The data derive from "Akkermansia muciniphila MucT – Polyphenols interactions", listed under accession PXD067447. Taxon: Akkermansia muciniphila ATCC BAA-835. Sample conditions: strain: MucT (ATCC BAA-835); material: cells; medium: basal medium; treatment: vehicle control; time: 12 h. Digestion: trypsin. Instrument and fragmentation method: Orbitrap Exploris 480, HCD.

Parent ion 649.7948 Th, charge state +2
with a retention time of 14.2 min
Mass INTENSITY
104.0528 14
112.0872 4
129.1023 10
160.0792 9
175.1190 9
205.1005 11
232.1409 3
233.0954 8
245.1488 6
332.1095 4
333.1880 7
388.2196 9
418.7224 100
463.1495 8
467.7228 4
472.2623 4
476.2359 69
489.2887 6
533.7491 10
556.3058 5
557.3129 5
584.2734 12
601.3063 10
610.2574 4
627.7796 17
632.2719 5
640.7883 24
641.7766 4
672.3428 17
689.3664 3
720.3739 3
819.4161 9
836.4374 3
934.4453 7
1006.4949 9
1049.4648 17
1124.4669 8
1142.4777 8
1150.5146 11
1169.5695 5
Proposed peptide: MTDDFAERTGR (almost certain, 99%)
Elemental formula: C52H83N17O20S
Monoisotopic mass: 1297.5721 Da
Precursor mass error: +2.3 ppm
Intensity explained: 79%
Bonds covered: 9 of 10
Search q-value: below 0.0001
Protein: methylmalonyl-CoA mutase (Amuc_1983, B2UNS8)
Neutral mass: 1297.575 Da
Stretches of unproven order: A6-E7
Peak assignments: 104.0528 is M immonium, 112.0872 is R-NH3 immonium, 175.1190 is y1, 205.1005 is a2, 232.1409 is y2, 233.0954 is b2, 332.1095 is int. TDD, 333.1880 is y3, 418.7224 is y7²⁺, 463.1495 is b4, 467.7228 is y8-NH3²⁺, 472.2623 is y4-NH3, 476.2359 is y8²⁺, 489.2887 is y4, 533.7491 is y9²⁺, 584.2734 is y10²⁺, 601.3063 is y5-NH3, 640.7883 is precursor-H2O²⁺, 672.3428 is y6-NH3, 689.3664 is y6, 819.4161 is y7-NH3, 836.4374 is y7, 934.4453 is y8-NH3, 1049.4648 is y9-NH3, 1124.4669 is b10, 1150.5146 is y10-NH3